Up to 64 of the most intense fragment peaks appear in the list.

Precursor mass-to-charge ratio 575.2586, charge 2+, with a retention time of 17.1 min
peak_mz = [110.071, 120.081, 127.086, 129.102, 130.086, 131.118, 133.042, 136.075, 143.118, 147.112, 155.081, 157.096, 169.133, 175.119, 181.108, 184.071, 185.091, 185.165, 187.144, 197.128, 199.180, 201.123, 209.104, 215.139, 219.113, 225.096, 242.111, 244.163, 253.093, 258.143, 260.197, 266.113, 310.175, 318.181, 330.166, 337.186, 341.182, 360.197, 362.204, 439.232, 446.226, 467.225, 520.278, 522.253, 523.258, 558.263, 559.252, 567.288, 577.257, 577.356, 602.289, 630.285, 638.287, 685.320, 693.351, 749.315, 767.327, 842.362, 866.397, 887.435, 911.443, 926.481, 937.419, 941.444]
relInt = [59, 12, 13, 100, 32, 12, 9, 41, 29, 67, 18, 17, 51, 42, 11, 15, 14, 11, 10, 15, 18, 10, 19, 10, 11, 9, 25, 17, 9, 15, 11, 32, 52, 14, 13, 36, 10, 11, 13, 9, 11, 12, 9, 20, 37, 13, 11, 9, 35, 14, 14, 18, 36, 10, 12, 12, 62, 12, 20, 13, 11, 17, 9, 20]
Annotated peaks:
y1	175.119
y3	360.197
y4	523.258
y5	638.287
y6	767.327
y7	866.397
y6-H2O	749.315
b3-H2O	266.113
immonium Y	136.075
Match: EGPVEDYANR - 0.90
Elemental formula: C48H72N14O19 | Precursor error: -6.2 ppm | Bonds covered: 6 of 9 | Neutral mass: 1148.503 Da | Order taken from the database: E1-P3, A8-N9

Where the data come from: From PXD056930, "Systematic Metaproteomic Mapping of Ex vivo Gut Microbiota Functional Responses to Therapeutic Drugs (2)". Sample conditions: organism: human gut metagenome; material: feces (ex vivo cultured gut microbiota). Protease: trypsin. Instrument: Orbitrap Exploris 480, HCD.